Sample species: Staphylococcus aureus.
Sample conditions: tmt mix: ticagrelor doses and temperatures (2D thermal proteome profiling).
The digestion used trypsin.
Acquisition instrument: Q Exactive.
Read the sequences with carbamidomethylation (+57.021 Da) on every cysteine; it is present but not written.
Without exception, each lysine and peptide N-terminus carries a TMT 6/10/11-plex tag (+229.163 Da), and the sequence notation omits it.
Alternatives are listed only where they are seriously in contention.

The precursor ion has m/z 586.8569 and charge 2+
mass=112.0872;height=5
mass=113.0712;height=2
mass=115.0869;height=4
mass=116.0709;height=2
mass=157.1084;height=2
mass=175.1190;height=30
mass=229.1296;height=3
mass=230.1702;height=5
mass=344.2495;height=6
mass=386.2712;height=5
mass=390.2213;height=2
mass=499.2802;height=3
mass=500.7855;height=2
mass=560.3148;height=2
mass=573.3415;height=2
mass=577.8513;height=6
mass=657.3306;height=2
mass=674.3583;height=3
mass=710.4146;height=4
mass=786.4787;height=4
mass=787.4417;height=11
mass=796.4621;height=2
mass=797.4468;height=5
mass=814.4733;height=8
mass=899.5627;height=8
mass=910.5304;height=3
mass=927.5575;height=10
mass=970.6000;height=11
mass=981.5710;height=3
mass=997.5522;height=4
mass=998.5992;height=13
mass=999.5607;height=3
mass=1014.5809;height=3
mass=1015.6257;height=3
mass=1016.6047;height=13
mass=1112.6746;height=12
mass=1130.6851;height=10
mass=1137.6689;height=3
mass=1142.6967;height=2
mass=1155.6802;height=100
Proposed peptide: RLNNSLAR [high]
Mods: only the fixed ones
Elemental formula: C46[13C]4H90N17[15N]O14
Theoretical neutral mass: 1171.6988 Da
Precursor mass error: +0.3 ppm
Explained intensity: 45%
Cleavages seen: 6 of 7
Source protein: Probable branched-chain-amino-acid aminotransferase (ilvE, P63512)
Position in protein: 93-100
Protein's organism: Staphylococcus aureus
Observed mass: 1171.699 Da
Annotated peaks:
* 112.0872 = imm. R-17
* 157.1084 = y(1)-18
* 175.1190 = y(1)
* 229.1296 = y(2)-17
* 230.1702 = tag ion
* 386.2712 = b(1)
* 560.3148 = y(5)
* 577.8513 = p-18^2
* 657.3306 = y(6)-17
* 674.3583 = y(6)
* 710.4146 = b(4)-17
* 786.4787 = a(5)
* 787.4417 = y(7)
* 796.4621 = b(5)-18
* 797.4468 = b(5)-17
* 814.4733 = b(5)
* 899.5627 = a(6)
* 910.5304 = b(6)-17
* 927.5575 = b(6)
* 970.6000 = a(7)
* 981.5710 = b(7)-17
* 998.5992 = b(7)